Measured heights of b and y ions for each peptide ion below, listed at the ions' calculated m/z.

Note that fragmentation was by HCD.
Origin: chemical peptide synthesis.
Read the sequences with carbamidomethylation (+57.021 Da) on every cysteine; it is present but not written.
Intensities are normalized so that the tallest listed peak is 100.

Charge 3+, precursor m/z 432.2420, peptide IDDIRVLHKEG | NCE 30
[205.08, 1](y2) [229.12, 6](b2)
[333.18, 25](y3) [344.15, 2](b3)
[419.75, 1](y7 2+) [470.24, 9](y4)
[476.29, 50](y8 2+) [533.80, 25](y9 2+)
[583.32, 6](y5) [591.32, 100](y10 2+)
[712.40, 12](b6)

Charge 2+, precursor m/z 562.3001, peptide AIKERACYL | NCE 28
[132.10, 5](y1) [185.13, 17](b2)
[295.17, 16](y2) [313.22, 1](b3)
[415.22, 11](b7 2+) [442.27, 4](b4)
[455.20, 3](y3) [470.24, 100](y7 2+)
[496.75, 28](b8 2+) [526.78, 21](y8 2+)
[598.37, 4](b5) [669.40, 5](b6)
[682.33, 10](y5) [811.38, 38](y6)
[829.43, 11](b7) [939.47, 69](y7)
[992.50, 5](b8) [1052.56, 1](y8)

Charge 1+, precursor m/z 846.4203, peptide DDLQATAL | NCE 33
[132.10, 12](y1) [203.14, 19](y2)
[231.06, 91](b2) [344.15, 100](b3)
[472.20, 72](b4) [543.24, 66](b5)
[644.29, 21](b6) [715.33, 12](b7)

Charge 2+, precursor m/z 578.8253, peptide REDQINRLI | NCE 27
[132.10, 5](y1) [245.19, 10](y2)
[286.15, 10](b2) [401.18, 100](b3)
[456.74, 57](b7 2+) [513.28, 30](b8 2+)
[515.33, 5](y4) [529.24, 11](b4)
[642.32, 17](b5) [756.36, 6](b6)
[756.47, 86](y6) [871.50, 17](y7)
[1000.54, 14](y8)

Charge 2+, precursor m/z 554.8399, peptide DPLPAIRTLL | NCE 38
[132.10, 1](y1) [213.09, 30](b2)
[245.19, 1](y2) [326.17, 9](b3)
[392.26, 11](y7 2+) [502.33, 3](y4)
[615.42, 6](y5) [686.46, 13](y6)
[783.51, 100](y7) [896.59, 6](y8)

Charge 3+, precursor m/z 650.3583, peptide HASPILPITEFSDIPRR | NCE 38
[175.12, 43](y1) [209.10, 100](b2)
[214.64, 3](y3 2+) [271.18, 36](y4 2+)
[296.14, 14](b3) [428.27, 13](y3)
[445.75, 3](y7 2+) [506.27, 11](b5)
[541.36, 41](y4) [560.79, 4](y9 2+)
[617.33, 3](y10 2+) [619.36, 20](b6)
[656.38, 3](y5) [665.86, 26](y11 2+)
[716.41, 3](b7) [722.40, 11](y12 2+)
[743.42, 6](y6) [778.94, 3](y13 2+)
[827.47, 15](y14 2+) [870.99, 15](y15 2+)
[890.48, 7](y7) [906.50, 9](y16 2+)
[1120.57, 9](y9) [1330.71, 23](y11)